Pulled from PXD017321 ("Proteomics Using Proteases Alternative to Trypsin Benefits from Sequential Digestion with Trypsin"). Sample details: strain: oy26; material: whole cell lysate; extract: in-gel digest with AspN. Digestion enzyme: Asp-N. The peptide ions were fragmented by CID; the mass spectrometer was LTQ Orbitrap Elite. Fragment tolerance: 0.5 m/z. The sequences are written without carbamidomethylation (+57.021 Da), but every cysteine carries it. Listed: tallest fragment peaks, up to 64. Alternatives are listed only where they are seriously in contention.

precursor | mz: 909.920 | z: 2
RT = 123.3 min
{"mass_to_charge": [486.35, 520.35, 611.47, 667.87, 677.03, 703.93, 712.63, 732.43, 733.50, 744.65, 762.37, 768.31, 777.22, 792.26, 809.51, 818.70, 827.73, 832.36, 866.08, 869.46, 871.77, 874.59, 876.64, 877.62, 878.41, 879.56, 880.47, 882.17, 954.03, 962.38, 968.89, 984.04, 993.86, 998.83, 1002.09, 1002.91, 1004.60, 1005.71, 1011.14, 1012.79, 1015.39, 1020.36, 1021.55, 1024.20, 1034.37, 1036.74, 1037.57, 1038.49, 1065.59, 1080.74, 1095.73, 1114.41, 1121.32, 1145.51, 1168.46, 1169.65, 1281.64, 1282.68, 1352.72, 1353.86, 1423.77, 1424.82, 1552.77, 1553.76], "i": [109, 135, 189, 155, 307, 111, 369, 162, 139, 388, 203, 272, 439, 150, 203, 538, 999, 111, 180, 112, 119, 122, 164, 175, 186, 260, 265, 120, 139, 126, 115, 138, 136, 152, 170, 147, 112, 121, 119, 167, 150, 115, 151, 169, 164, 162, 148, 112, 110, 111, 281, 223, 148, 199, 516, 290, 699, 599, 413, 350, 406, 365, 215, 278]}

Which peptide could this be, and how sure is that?
DSEPFRFGTMIAAETF
Probability correct: 99%
Other candidates: n/a

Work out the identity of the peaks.
y5-H2O: 520.35
b12++: 677.03
b13++: 712.63
b6: 732.43
y13++: 744.65
b15++: 827.73
b7: 879.56
b10: 1168.46
b10 isotope: 1169.65
b11: 1281.64
b11 isotope: 1282.68
b12: 1352.72
b12 isotope: 1353.86
b13: 1423.77
b13 isotope: 1424.82
b14: 1552.77